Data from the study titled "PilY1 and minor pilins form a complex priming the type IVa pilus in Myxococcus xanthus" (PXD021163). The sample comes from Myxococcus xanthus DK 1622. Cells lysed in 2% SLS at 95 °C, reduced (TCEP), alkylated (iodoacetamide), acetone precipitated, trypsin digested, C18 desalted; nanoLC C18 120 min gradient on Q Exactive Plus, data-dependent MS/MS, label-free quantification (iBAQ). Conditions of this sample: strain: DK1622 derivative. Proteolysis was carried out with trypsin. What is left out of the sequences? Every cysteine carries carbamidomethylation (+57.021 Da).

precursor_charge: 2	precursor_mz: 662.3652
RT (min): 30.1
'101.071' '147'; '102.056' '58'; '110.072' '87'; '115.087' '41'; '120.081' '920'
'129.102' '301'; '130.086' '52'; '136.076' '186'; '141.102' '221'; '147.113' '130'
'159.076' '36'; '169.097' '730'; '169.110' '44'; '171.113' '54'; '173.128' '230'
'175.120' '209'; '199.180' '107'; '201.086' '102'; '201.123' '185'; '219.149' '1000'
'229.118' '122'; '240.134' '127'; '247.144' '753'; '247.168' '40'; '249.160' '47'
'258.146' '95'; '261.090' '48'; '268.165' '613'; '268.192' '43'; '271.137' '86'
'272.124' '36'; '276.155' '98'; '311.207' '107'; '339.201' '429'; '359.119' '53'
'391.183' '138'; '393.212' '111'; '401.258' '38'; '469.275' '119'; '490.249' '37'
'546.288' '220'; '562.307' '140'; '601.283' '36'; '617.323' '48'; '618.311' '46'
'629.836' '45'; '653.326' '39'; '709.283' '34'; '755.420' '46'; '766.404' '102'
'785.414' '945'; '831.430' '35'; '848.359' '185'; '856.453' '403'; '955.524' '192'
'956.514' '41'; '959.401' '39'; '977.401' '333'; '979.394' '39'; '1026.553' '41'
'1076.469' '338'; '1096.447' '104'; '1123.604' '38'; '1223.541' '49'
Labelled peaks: [(147.11, "y(1) +K"), (546.29, "y(6)"), (617.32, "y(7) +A"), (785.41, "y(9) +PA"), (393.21, "y(9)^2"), (856.45, "y(10) +A"), (955.52, "y(11) +V"), (1026.55, "y(12) +A"), (1123.60, "y(13) +P"), (562.31, "y(13)^2"), (201.12, "b(2) +TV"), (129.10, "y(1)-H2O"), (130.09, "y(1)-NH3"), (173.13, "a(2)"), (240.13, "internal APA"), (268.17, "internal VPA"), (339.20, "internal PAVA")]
Call: TVPAVAPAAPSASGK
Certainty: firm, 99%
Could also be: none found
Elemental formula: C58H98N16O19 | Calculated mass: 1322.7194 Da | Share of listed intensity explained: 36% | Backbone bonds with an ion: 8 of 14 | Protein match: Cytochrome c family protein (MXAN_1611, Q1DBW0) | Taxon: Myxococcus xanthus | Order not fixed by the main ion series: T1-V2, P7-A8, P10-G14